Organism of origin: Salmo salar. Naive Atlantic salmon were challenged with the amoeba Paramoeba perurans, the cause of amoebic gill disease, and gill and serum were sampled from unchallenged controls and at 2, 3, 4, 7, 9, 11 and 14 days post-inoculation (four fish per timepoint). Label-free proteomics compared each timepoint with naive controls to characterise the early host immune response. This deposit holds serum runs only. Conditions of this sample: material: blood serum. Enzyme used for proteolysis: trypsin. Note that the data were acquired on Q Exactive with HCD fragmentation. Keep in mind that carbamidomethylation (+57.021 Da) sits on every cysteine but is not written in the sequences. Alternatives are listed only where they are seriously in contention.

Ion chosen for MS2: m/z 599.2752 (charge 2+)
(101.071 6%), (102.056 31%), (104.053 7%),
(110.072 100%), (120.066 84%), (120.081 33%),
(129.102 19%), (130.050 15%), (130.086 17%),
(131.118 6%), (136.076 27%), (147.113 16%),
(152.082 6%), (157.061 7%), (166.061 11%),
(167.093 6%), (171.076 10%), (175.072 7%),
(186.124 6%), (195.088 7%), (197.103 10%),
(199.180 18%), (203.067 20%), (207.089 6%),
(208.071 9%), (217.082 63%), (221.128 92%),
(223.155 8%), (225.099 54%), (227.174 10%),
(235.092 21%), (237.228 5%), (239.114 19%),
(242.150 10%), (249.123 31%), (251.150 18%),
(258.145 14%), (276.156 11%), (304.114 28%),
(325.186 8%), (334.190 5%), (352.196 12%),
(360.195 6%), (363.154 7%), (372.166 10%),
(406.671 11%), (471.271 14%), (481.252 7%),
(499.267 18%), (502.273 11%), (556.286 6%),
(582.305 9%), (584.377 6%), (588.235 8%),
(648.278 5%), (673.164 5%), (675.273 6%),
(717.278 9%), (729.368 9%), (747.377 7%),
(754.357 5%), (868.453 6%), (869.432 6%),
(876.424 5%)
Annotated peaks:
y1 +T 120.066
y2 +D 235.092
b2 +TF 249.123
b4 +LH 499.267
b6 +TF 747.377
b7 +E 876.424
y1-H2O 102.056
y2-H2O 217.082
y3-H2O 304.114
b4-H2O 481.252
b5-H2O 582.305
b6-H2O 729.368
a2 221.128
a4 471.271
SD-CO internal 175.072
SD internal 203.067
LH-CO internal 223.155
HT internal 239.114
LH internal 251.150
LHT-H2O internal 334.190
LHT internal 352.196
immonium H 110.072
immonium F 120.081
Candidate: TFLHTFESDT, very high
Chemical formula: C54H76N12O19
Error: +0.7 ppm
Share of listed intensity explained: 60%
Backbone bonds with an ion: 6 of 9
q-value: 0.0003
Residues the ladder does not order: T1-F2, L3-H4, T5-F6